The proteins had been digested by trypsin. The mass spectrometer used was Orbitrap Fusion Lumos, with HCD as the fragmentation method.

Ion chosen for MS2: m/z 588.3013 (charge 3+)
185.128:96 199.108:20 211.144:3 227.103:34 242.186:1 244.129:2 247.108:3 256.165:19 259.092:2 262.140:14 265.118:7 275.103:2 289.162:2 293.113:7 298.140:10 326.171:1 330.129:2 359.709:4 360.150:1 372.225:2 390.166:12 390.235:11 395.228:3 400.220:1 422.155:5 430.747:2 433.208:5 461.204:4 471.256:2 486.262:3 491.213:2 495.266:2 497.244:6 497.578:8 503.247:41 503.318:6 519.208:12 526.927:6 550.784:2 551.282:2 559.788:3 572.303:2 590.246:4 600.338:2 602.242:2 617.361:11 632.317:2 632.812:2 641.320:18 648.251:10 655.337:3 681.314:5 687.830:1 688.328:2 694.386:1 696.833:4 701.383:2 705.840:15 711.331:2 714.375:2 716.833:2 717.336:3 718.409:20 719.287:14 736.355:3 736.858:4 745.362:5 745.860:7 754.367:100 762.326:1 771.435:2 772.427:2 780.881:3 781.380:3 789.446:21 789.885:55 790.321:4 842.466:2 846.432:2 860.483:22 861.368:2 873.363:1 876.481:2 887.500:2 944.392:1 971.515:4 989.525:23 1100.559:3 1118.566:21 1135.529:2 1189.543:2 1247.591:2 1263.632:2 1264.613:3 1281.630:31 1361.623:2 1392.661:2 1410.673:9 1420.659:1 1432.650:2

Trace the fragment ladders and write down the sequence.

Precursor m/z 588.3013, charge 3+, neutral mass 1761.882 Da.

y ions read from the C-terminal end; the starting point is water plus a proton (19.018):
y2 262.140: +243.122 = a gap that could be D + K, or R + S
y3 390.235: +128.095 = K
y4 503.318: +113.083 = L/I
y5 617.361: +114.043 = N
y6 718.409: +101.048 = T
y7 789.446: +71.037 = A
y8 860.483: +71.037 = A
y9 989.525: +129.042 = E
y10 1118.566: +129.041 = E
y11 1281.630: +163.064 = Y
y12 1410.673: +129.043 = E
End of the y ladder to MH+: 352.22 = a stretch that the mass alone does not identify

b ions, from the N-terminus, starting at a proton (1.007):
b2 185.128: +184.121 = a gap that could be A + L/I
b3 256.165: +71.037 = A

Across the two ladders, b 256.165 to the complement of y 1410.673: 97.06 = P

So far the sequence reads (184.121 Da)APEYEEAATNLK(243.122 Da), with masses in place of the unread parts. Mass does not tell L from I, so L stands for either.

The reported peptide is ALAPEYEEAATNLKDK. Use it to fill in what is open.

184.121 = AL (calculated 184.121)
243.122 = DK (calculated 243.122)
Total: 1761.878 Da calculated, 1761.882 Da from the precursor.

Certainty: high, 99%
Annotation: 262.140: y2; 390.235: y3; 503.318: y4; 617.361: y5; 718.409: y6; 359.709: y6(2+); 789.446: y7; 395.228: y7(2+); 860.483: y8; 430.747: y8(2+); 989.525: y9; 495.266: y9(2+); 1118.566: y10; 559.788: y10(2+); 1281.630: y11; 641.320: y11(2+); 1410.673: y12; 705.840: y12(2+); 754.367: y13(2+); 503.247: y13(3+); 789.885: y14(2+); 526.927: y14(3+); 846.432: y15(2+); 185.128: b2; 256.165: b3; 244.129: y2-H2O; 372.225: y3-H2O; 600.338: y5-NH3; 701.383: y6-NH3; 771.435: y7-H2O; 772.427: y7-NH3; 842.466: y8-H2O; 971.515: y9-H2O; 486.262: y9-H2O(2+); 1100.559: y10-H2O; 550.784: y10-H2O(2+); 1263.632: y11-H2O; 1264.613: y11-NH3; 632.317: y11-H2O(2+); 632.812: y11-NH3(2+); 1392.661: y12-H2O; 696.833: y12-H2O(2+); 745.362: y13-H2O(2+); 745.860: y13-NH3(2+); 780.881: y14-H2O(2+); 781.380: y14-NH3(2+); 199.108: internal PE-CO; 227.103: internal PE; 242.186: internal LK; 259.092: internal EE; 265.118: internal EY-CO; 275.103: internal EY-H2O; 293.113: internal EY; 298.140: internal APE; 330.129: internal EEA; 390.166: internal PEY; 400.220: internal ATNL; 422.155: internal EYE; 461.204: internal APEY; 471.256: internal NLKD; 519.208: internal PEYE; 648.251: internal PEYEE; 719.287: internal PEYEEA; 551.282: y10-H2O(2+)+i